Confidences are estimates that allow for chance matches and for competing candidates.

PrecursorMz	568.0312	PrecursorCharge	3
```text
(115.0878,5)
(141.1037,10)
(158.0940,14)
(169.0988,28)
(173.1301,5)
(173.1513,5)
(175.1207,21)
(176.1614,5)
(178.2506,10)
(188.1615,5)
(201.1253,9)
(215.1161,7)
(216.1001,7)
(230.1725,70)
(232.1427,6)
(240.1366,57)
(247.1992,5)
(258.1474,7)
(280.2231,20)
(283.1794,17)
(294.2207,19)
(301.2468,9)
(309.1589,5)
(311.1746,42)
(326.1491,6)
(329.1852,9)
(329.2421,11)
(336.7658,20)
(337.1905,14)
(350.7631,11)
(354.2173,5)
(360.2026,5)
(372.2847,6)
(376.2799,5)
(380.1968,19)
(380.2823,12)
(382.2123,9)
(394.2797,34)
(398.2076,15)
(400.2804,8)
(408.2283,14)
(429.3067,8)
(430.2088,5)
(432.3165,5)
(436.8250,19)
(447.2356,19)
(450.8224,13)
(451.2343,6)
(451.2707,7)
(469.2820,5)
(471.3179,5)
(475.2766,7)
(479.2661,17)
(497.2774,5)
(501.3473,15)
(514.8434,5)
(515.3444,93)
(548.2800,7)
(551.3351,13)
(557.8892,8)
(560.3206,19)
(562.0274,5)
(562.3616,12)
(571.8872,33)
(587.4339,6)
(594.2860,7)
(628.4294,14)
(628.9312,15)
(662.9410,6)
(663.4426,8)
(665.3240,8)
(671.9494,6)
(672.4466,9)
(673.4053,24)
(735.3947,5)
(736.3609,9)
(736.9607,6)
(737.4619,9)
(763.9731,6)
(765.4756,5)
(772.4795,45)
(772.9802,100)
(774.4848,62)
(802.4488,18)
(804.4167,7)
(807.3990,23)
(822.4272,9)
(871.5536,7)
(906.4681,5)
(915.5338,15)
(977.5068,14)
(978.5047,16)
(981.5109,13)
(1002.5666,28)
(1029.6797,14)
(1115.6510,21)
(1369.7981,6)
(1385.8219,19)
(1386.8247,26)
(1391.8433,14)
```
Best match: [TMT6plex]-K[TMT6plex]ISLEILSQGR (confidence 0.80); [TMT6plex]-K[TMT6plex]ISLELLSQGR (confidence 0.15)
I/L variants: identical fragment masses.
Precursor neutral mass: 1701.072 Da
Labelled peaks, taking the likeliest candidate: 158.0940 (y1-NH3); 175.1207 (y1); 215.1161 (y2-NH3); 230.1725 (intact tag); 232.1427 (y2); 294.2207 (b1++); 311.1746 (internal LSQ-H2O); 329.1852 (internal LSQ); 350.7631 (b2++); 360.2026 (y3); 394.2797 (b3++); 430.2088 (y4-NH3); 447.2356 (y4); 450.8224 (b4++); 515.3444 (b5++); 560.3206 (y5); 562.0274 (precursor-H2O+++); 562.3616 (precursor-NH3+++); 571.8872 (b6++); 587.4339 (b1); 628.4294 (b7++); 628.9312 (b7++ M+1); 662.9410 (b8-H2O++); 663.4426 (b8-H2O++ M+1); 671.9494 (b8++); 672.4466 (b8++ M+1); 673.4053 (y6); 802.4488 (y7); 915.5338 (y8); 1002.5666 (y9); 1029.6797 (b5); 1115.6510 (y10)

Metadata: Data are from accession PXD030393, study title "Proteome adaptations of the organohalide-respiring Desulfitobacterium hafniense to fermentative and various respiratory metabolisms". This sample is of Desulfitobacterium hafniense DCB-2 origin. The sample: strain: DCB-2; material: cells; extract: OFF-Gel peptide fraction; fraction: 12. Digested with trypsin. How were the spectra acquired? On Orbitrap Fusion Lumos, using HCD.